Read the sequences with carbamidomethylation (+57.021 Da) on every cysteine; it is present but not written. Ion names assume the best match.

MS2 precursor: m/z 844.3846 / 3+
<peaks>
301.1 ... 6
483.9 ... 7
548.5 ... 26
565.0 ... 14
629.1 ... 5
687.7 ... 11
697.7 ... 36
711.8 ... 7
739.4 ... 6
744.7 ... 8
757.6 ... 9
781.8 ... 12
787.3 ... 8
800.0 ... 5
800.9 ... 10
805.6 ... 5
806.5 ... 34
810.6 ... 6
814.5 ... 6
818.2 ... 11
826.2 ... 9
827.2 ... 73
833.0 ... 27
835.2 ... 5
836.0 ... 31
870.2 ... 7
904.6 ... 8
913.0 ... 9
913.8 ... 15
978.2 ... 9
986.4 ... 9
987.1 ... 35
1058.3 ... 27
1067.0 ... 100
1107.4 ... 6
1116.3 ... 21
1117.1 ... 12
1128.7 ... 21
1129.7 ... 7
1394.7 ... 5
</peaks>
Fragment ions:
- 757.6: y6
- 1394.7: y11
- 697.7: y11²⁺
- 870.2: y14²⁺
- 913.8: y15²⁺
- 987.1: y16²⁺
- 1067.0: y17²⁺
- 711.8: y17³⁺
- 1116.3: y18²⁺
- 744.7: y18³⁺
- 787.3: y19³⁺
- 806.5: y20³⁺
- 739.4: y6-H2O
- 904.6: y15-H2O²⁺
- 1107.4: y18-H2O²⁺
- 1058.3: y17-H2O²⁺ or y17-NH3²⁺
Top hit: NGQVCFSTQDHKPCN[Deamidated]PVEKER 15%; N[Deamidated]GQVCFSTQDHKPCNPVEKER 10%; NGQVCFSTQ[Deamidated]DHKPCNPVEKER 10%
The fragments leave the site open.
Precursor neutral mass: 2530.132 Da

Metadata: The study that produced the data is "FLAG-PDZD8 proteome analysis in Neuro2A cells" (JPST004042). This sample is of Mus musculus origin. Sample conditions: strain: Neuro2A; material: cells; extract: anti-FLAG immunoprecipitate, SDS-PAGE separated. Proteins were cut into peptides with trypsin. These spectra were measured on LTQ Orbitrap. Fragment tolerance: 0.5 m/z.